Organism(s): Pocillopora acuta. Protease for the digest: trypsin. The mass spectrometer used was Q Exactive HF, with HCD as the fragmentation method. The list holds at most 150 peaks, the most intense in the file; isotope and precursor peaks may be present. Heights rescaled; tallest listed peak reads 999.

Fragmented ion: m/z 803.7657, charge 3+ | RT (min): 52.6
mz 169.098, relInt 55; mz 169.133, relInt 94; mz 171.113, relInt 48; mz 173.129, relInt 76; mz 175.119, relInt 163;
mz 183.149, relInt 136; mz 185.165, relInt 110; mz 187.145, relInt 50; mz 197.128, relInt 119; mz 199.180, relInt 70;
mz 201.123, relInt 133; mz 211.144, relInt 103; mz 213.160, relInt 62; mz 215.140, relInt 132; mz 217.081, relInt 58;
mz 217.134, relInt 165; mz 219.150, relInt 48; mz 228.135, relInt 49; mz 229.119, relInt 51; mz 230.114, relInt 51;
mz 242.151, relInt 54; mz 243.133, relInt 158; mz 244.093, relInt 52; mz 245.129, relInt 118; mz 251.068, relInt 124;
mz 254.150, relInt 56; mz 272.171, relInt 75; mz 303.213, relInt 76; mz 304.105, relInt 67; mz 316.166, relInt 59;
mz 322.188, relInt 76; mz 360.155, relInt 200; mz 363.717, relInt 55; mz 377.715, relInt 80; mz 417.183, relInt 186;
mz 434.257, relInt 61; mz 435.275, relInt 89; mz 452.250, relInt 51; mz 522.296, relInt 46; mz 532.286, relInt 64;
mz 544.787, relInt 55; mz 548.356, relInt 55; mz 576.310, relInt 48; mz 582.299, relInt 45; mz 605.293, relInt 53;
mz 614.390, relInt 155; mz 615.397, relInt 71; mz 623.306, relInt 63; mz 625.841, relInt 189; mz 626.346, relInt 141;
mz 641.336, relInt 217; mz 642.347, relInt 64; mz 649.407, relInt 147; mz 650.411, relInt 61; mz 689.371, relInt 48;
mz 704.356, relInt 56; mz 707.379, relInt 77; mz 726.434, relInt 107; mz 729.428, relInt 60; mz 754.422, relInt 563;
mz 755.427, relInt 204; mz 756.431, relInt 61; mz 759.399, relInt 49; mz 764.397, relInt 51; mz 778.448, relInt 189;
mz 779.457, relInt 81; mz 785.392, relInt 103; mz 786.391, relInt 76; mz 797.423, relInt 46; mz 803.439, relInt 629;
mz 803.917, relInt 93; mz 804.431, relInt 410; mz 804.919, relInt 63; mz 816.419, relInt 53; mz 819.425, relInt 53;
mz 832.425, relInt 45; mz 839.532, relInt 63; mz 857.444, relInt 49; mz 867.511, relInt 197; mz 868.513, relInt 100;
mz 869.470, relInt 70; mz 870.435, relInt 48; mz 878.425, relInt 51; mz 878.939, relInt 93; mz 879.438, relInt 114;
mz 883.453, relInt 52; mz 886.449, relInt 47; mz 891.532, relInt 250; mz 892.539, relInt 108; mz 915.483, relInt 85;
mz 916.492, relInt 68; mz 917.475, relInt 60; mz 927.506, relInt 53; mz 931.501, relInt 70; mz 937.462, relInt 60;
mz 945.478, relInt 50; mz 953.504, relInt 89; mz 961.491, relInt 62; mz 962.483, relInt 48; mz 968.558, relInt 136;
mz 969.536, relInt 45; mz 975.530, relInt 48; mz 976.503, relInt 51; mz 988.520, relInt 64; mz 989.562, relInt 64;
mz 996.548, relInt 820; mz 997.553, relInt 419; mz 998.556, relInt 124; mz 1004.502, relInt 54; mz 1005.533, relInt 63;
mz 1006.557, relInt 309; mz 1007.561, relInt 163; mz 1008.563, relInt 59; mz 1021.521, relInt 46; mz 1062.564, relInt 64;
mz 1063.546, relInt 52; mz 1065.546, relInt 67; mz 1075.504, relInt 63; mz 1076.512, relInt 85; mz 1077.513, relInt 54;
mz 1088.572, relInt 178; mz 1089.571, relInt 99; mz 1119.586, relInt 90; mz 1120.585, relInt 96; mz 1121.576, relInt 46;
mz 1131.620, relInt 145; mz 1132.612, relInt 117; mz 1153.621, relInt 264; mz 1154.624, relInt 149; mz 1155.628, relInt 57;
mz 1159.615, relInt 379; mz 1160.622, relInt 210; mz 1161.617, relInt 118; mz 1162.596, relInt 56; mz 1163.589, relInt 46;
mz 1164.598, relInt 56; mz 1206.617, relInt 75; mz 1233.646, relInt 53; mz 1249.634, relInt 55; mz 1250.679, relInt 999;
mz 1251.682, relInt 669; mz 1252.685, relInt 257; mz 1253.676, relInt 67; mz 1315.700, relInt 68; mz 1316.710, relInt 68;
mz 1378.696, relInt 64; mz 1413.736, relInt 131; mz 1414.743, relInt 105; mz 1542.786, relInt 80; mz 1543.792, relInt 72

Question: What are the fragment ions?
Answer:
ion	m/z
AP internal	169.098
GI internal	171.113
y1	175.119
TI-CO internal	187.145
TI-H2O internal	197.128
DL-CO internal	201.123
TI internal	215.140
PF-CO internal	217.134
DL internal	229.119
IE internal	243.133
PF internal	245.129
y2	322.188
PFD internal	360.155
b8++	377.715
b9++	434.257
y3	435.275
y4	548.356
y10++	625.841
y10++ 13C	626.346
b7	641.336
y5	649.407
y5 13C	650.411
y11++	707.379
b8	754.422
b8 13C	755.427
b8 13C2	756.431
y6	778.448
y6 13C	779.457
b15++	816.419
y13-H2O++	819.425
b9	867.511
b9 13C	868.513
y7	891.532
y7 13C	892.539
a10	968.558
b10	996.548
b10 13C	997.553
b10 13C2	998.556
y8	1006.557
y8 13C	1007.561
y8 13C2	1008.563
a11	1131.620
y9	1153.621
y9 13C	1154.624
y9 13C2	1155.628
b11	1159.615
b11 13C	1160.622
b11 13C2	1161.617
y10-NH3	1233.646
y10	1250.679
y10 13C	1251.682
y10 13C2	1252.685
y11	1413.736
y11 13C	1414.743
y12	1542.786
y12 13C	1543.792

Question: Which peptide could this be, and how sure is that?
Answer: ARAPTSGIIEYPFDLETIIFR (99%)